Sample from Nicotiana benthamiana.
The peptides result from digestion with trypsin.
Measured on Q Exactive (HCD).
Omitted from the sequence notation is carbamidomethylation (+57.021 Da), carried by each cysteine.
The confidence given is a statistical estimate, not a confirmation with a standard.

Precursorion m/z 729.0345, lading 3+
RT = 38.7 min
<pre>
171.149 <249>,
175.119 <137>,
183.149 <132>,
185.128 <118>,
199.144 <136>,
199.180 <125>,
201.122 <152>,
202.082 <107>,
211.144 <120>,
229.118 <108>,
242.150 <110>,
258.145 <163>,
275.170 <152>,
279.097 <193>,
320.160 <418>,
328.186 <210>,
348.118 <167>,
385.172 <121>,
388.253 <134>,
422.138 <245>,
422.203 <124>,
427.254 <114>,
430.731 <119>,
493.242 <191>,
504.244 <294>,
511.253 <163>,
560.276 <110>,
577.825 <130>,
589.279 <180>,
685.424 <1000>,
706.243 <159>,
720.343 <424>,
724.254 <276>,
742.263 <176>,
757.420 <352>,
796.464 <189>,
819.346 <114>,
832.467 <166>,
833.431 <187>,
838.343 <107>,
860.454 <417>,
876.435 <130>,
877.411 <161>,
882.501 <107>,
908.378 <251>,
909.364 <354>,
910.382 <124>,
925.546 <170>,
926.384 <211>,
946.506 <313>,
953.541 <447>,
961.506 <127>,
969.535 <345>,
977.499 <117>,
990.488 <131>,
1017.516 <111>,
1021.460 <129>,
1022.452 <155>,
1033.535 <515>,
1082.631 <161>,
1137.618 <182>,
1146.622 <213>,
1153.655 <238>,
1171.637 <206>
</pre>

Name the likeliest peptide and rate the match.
{"EYM(ox)SNTLAILSNM(ox)PSLLQK": "very high, 99%"}

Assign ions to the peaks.
m/z 685.42: y(6)
m/z 1033.54: y(9)
m/z 909.36: b(8)-NH3
m/z 969.54: y(9)-CH4SO
m/z 946.51: y(8)
m/z 724.25: b(6)-H2O
m/z 908.38: b(8)-H2O
m/z 422.14: b(3)-H2O
m/z 1146.62: y(10)
m/z 926.38: b(8)
m/z 742.26: b(6)
m/z 832.47: y(7)
m/z 258.15: y(2)-NH3
m/z 1022.45: b(9)-NH3
m/z 275.17: y(2)
m/z 388.25: y(3)
m/z 1021.46: b(9)-H2O
m/z 838.34: b(7)-NH3
m/z 882.50: y(8)-CH4SO

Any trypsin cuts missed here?
There are none.

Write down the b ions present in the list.
b6 and b8.